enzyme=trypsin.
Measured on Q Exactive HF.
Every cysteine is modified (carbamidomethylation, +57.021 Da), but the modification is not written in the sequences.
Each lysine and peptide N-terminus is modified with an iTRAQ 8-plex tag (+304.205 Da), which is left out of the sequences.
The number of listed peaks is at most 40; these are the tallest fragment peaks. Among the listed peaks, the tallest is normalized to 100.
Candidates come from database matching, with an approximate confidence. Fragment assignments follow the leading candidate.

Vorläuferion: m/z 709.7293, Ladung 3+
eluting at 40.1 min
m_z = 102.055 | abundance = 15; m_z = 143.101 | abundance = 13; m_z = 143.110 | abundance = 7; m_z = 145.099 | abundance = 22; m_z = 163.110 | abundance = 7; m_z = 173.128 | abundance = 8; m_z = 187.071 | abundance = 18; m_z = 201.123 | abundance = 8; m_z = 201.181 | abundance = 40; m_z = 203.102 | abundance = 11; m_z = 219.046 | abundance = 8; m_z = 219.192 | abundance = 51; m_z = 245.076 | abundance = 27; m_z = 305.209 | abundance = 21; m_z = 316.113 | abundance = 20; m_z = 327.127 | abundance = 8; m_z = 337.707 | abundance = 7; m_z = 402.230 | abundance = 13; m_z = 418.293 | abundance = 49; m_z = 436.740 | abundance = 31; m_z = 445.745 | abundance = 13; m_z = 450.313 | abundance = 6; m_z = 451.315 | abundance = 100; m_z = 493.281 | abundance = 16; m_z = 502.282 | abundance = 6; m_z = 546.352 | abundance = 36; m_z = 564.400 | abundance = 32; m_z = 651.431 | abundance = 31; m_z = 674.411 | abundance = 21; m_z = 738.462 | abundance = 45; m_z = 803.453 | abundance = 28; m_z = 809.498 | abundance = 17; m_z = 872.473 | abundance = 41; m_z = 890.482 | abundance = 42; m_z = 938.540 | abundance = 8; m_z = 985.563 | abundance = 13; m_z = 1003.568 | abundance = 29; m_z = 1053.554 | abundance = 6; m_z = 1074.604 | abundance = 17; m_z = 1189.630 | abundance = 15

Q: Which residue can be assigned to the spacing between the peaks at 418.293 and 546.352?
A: Gap 128.059: glutamine (Q), residue mass 128.059.

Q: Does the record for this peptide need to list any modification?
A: No modifications to list.

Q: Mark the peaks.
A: [(451.315, "y_1"), (564.400, "y_2"), (651.431, "y_3"), (738.462, "y_4"), (809.498, "y_5"), (938.540, "y_6"), (418.293, "b_1"), (546.352, "b_2"), (674.411, "b_3"), (803.453, "b_4"), (890.482, "b_5"), (1003.568, "b_6"), (1074.604, "b_7"), (1189.630, "b_8"), (872.473, "b_5-H2O"), (985.563, "b_6-H2O"), (173.128, "int(SI-CO)"), (187.071, "int(AD)"), (201.123, "int(SI)"), (245.076, "int(DE)"), (316.113, "int(ADE)"), (102.055, "E immonium"), (305.209, "tag ion")]

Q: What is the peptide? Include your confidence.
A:
- LQQESIADEASSLK - secure

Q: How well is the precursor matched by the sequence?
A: The deviation from the calculated m/z of 709.7300 is -0.9 ppm.

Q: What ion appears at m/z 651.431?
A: What appears at m/z 651.431 is y_3, namely the last 3 residues (SLK), charge 1+.